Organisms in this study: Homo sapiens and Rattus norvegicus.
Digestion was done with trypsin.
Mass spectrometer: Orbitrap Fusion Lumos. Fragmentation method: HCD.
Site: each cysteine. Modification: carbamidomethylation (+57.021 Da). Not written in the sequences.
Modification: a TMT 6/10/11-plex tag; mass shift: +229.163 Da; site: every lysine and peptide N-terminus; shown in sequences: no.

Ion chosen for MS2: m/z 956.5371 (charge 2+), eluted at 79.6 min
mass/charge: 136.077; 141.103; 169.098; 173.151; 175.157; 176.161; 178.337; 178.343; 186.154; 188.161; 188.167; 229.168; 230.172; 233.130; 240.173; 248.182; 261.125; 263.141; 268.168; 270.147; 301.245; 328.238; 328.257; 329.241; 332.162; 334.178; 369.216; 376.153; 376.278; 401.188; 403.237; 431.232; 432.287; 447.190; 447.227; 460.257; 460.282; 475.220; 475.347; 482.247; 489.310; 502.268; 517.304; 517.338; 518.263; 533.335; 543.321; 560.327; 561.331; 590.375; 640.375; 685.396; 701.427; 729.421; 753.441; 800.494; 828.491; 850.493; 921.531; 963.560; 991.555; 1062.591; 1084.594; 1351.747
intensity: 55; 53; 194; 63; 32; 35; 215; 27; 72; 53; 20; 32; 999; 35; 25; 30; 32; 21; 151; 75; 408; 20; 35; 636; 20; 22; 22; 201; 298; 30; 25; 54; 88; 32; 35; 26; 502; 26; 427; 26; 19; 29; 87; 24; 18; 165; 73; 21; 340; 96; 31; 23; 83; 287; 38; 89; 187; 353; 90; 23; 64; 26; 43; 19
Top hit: VMTPAVYAPYDVK
Match confidence: 99%
Next best: n/a
Modifications: only the fixed ones
Calculated mass: 1911.0582 Da
Mass error: +0.8 ppm
Share of listed intensity explained: 87%
Protein: Neural cell adhesion molecule L1-like protein (CHL1, O00533)
Taxon: Homo sapiens
Annotation: 230.172 = cleaved tag; 329.241 = b1; 460.282 = b2; 475.347 = y2; 301.245 = a1; 850.493 = y5; 561.331 = b3; 376.278 = y1; 729.421 = b5; 376.153 = internal PYD; 169.098 = internal PA; 828.491 = b6; 533.335 = a3; 268.168 = internal PAV; 590.375 = y3; 921.531 = y6; 800.494 = a6; 432.287 = a2; 701.427 = a5; 270.147 = internal TPA; 543.321 = b3-H2O; 991.555 = b7; 136.077 = immonium Y; 431.232 = internal PAVY; 141.103 = internal PA-CO; 1084.594 = y7; 753.441 = y4; 233.130 = internal PY-CO; 447.190 = internal APYD; 261.125 = internal PY; 640.375 = b4-H2O; 401.188 = internal MTPA; 502.268 = internal PAVYA; 1062.591 = b8; 475.220 = internal PYDV; 963.560 = a7; 334.178 = internal AVY; 369.216 = internal TPAV; 263.141 = internal VY; 332.162 = internal YAP; 1351.747 = y10